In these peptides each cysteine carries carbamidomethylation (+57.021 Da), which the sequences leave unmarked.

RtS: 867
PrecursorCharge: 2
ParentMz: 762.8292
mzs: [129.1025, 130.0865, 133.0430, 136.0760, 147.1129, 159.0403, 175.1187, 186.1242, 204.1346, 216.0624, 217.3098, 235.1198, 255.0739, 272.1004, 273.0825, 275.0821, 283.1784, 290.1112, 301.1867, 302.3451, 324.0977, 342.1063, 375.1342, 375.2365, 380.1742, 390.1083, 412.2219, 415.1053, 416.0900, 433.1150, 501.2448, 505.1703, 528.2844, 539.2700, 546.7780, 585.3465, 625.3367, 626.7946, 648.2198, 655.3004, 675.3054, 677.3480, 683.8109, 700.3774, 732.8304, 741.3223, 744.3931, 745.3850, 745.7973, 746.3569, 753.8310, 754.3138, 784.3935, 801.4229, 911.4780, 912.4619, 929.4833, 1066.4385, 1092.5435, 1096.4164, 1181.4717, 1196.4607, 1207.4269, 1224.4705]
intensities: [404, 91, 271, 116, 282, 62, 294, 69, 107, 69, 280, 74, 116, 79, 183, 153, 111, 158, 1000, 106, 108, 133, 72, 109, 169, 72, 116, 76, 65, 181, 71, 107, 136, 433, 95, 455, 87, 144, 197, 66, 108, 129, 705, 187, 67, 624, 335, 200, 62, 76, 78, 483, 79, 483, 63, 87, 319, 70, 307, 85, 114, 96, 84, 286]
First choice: (carb)-DGGCYQTDRQPGK
Confidence: very likely
Mods: carbamylation on the N-terminus
Theoretical neutral mass: 1523.6423 Da
Precursor error: +1.0 ppm
Stretches of unproven order: none
Peak labels: {"y1-H2O": 129.1025, "y1-NH3": 130.0865, "C(cam) immonium": 133.0430, "Y immonium": 136.0760, "y1": 147.1129, "b1": 159.0403, "y2-H2O": 186.1242, "y2": 204.1346, "b2": 216.0624, "b3-H2O": 255.0739, "b3": 273.0825, "GGC internal": 275.0821, "y3-H2O": 283.1784, "y3": 301.1867, "y4-NH3": 412.2219, "b4-H2O": 415.1053, "b4": 433.1150, "QTDR internal": 501.2448, "y9^2": 546.7780, "y5": 585.3465, "y10^2": 626.7946, "y11^2": 655.3004, "y12-NH3^2": 675.3054, "y12^2": 683.8109, "y6": 700.3774, "parent-H2O^2": 753.8310, "parent-NH3^2": 754.3138, "y7-NH3": 784.3935, "y7": 801.4229, "y8-H2O": 911.4780, "y8-NH3": 912.4619, "y8": 929.4833, "y9": 1092.5435, "b9": 1096.4164, "b10-NH3": 1207.4269, "b10": 1224.4705}

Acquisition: Sample species: Giardia duodenalis assemblage B. Sample conditions: strain: WBC6; material: trophozoites; genotype: wild type (untransfected); medium: modified TYI-S-33. The protein sample was treated with trypsin for digestion. Instrument: Q Exactive HF; fragmentation: HCD.